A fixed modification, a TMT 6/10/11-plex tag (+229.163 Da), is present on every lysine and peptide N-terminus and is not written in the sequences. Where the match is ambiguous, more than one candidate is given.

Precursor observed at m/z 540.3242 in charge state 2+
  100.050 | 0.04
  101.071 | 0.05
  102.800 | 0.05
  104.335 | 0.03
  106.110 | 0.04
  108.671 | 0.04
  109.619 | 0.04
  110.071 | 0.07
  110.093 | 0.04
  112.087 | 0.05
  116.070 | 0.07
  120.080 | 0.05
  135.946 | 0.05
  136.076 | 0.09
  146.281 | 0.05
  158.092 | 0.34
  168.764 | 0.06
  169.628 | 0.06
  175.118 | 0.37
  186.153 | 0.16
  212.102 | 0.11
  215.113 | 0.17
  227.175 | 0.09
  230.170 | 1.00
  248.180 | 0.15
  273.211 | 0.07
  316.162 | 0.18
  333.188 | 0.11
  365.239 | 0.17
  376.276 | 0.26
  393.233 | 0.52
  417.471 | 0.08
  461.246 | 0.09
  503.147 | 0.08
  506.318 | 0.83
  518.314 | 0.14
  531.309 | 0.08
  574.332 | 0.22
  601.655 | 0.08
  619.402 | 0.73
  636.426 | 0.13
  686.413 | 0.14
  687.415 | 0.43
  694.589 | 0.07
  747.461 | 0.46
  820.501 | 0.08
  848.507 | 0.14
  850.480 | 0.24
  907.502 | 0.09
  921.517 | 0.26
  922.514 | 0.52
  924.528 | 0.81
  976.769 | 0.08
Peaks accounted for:
101.071,Imm-Q
112.087,Imm-R-17
136.076,Imm-Y
158.092,y1-17
175.118,y1
215.113,y2-17
227.175,int. LL
230.170,cleaved tag
316.162,y3-17
333.188,y3
365.239,a1
393.233,b1
461.246,y4
506.318,b2
574.332,y5
619.402,b3
687.415,y6
747.461,b4
848.507,b5
Peptide candidates: {"YLLQTGR": "near certain"}
Cleavages seen: 6 of 6 | Neutral mass: 1078.634 Da

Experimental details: Organism(s): Canis lupus familiaris. Sample details: strain: MDCK-II. Proteins were subjected to digestion with trypsin. The spectra were recorded on Orbitrap Fusion Lumos.